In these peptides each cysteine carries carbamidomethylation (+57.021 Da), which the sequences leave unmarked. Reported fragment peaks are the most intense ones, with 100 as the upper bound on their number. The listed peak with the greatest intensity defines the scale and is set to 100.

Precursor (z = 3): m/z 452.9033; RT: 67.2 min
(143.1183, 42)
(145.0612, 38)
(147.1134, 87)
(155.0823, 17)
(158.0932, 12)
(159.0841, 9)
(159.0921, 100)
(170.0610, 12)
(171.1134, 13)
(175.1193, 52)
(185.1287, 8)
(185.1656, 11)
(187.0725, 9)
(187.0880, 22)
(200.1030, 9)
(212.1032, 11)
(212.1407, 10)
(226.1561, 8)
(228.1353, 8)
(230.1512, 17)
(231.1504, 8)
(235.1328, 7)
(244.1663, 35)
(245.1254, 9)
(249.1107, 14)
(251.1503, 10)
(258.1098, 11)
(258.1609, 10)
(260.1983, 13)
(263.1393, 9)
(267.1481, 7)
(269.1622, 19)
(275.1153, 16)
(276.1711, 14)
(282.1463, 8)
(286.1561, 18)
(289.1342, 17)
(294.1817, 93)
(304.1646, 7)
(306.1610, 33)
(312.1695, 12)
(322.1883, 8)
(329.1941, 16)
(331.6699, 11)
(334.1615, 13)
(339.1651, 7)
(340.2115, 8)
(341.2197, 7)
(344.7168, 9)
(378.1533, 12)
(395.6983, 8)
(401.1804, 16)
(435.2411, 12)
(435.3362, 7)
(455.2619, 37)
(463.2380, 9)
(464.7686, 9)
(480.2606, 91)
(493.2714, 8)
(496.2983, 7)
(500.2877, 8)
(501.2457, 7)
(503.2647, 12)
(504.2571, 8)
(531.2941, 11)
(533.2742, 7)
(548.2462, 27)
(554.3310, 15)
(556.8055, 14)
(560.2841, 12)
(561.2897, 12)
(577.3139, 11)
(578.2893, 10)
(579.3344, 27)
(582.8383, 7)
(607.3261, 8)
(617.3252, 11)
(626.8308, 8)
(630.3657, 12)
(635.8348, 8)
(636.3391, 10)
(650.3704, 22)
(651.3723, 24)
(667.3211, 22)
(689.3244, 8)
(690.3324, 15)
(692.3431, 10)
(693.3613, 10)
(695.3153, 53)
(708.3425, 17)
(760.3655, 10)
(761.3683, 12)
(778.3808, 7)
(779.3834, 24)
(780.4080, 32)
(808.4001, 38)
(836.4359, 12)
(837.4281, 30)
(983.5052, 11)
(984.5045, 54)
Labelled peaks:
145.0612	b2
147.1134	y1
159.0921	imm(W)
258.1098	GEA internal
276.1711	y2-H2O
294.1817	y2
463.2380	y3-NH3
480.2606	y3
503.2647	b5-H2O
504.2571	b5-NH3
560.2841	b6-H2O
578.2893	b6
579.3344	y4
626.8308	y11-NH3 2+
650.3704	y5
689.3244	b7-H2O
760.3655	b8-H2O
778.3808	b8
836.4359	y7
983.5052	y8
ID: SGTKFGEAVWFK (secure)
Molecular formula: C65H93N15O17 | Monoisotopic mass: 1355.6874 Da | Mass error: +0.5 ppm | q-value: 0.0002 | Measured neutral mass: 1355.688 Da | Order taken from the database: S1-G2, T3-K4

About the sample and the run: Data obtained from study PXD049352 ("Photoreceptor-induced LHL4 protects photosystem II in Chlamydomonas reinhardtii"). The sample was obtained from Chlamydomonas reinhardtii. Proteins were cut into peptides with trypsin. What were the spectra measured on? Orbitrap Exploris 480.